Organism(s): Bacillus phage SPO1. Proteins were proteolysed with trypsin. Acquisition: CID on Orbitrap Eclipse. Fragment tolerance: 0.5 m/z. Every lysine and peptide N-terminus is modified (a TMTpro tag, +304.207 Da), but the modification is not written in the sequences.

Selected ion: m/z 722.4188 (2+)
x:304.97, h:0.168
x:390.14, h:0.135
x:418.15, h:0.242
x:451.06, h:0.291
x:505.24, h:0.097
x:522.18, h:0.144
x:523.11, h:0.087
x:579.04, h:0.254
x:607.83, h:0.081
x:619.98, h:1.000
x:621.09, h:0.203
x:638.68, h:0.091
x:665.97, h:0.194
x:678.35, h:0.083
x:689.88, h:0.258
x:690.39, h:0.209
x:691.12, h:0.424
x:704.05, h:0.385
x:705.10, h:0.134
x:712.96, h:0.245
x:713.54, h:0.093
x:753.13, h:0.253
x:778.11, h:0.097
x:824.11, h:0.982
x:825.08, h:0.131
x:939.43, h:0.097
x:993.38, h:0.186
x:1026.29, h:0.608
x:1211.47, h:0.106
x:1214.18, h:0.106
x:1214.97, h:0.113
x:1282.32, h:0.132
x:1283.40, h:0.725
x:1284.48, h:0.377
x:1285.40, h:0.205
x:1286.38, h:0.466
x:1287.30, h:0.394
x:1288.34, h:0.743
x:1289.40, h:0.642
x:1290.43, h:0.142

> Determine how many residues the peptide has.
Its length is 9 residues.

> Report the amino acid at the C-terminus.
Lysine [K].

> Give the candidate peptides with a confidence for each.
LSDASSGAK (prob. 99%)

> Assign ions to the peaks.
619.98	b3
824.11	y6
1026.29	y8
691.12	b4
451.06	y1
579.04	y3
753.13	y5
418.15	b1
621.09	b3 isotope
665.97	y4
993.38	b8
522.18	y2
390.14	a1
825.08	y6 isotope
939.43	y7
778.11	b5

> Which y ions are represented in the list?
y1, y2, y3, y4, y5, y6, y7 and y8.

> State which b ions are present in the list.
b1, b3, b4, b5 and b8.